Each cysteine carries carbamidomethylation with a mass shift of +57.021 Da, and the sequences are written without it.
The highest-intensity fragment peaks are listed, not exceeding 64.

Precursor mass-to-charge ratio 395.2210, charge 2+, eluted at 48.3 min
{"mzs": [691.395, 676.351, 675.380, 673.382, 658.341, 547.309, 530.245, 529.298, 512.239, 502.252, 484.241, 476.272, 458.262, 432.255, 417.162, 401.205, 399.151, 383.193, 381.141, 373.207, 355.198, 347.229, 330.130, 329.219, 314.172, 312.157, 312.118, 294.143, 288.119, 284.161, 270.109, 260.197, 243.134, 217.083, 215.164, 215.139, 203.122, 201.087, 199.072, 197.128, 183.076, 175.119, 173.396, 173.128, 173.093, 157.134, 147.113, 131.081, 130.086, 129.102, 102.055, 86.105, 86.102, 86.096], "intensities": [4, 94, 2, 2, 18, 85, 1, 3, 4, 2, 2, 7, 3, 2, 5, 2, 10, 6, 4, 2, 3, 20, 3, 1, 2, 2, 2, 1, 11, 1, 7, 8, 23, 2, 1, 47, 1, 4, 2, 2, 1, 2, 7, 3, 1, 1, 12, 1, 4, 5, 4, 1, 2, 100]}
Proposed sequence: IEAESIK (confidence 99%)
Modified residues: none
Matched intensity: 89%
Bond coverage: 6 of 6
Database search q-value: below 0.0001
Protein match: Superoxide dismutase [Ni] (sodN, A0A0D8FWJ3)
Position in protein: 103-109
Species: Ferrimicrobium acidiphilum
Peak identities: 86.096 [imm. L/I] | 102.055 [imm. E] | 129.102 [y1-H2O+] | 130.086 [y1-NH3+] | 147.113 [y1+] | 173.093 [internal-EA-CO] | 183.076 [internal-EA-H2O] | 199.072 [internal-ES-H2O] | 201.087 [internal-EA] | 215.139 [a2+] | 217.083 [internal-ES] | 243.134 [b2+] | 260.197 [y2+] | 270.109 [internal-AES-H2O] | 288.119 [internal-AES] | 312.118 [internal-EAE-H2O] | 314.172 [b3+] | 329.219 [y3-H2O+] | 330.130 [internal-EAE] | 347.229 [y3+] | 401.205 [internal-AESI] | 417.162 [internal-EAES] | 458.262 [y4-H2O+] | 476.272 [y4+] | 502.252 [a5+] | 512.239 [b5-H2O+] | 529.298 [y5-H2O+] | 530.245 [b5+] | 547.309 [y5+] | 658.341 [y6-H2O+] | 676.351 [y6+]

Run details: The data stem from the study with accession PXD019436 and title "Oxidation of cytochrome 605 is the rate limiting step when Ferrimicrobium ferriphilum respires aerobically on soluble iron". The sample originates from Ferrimicrobium acidiphilum DSM 19497. Recorded for this sample: run type: fraction series; strain: DSM 19497; material: cells; fraction: basic reverse phase fraction 01. Proteins were digested with trypsin. Setup: Orbitrap Fusion, HCD.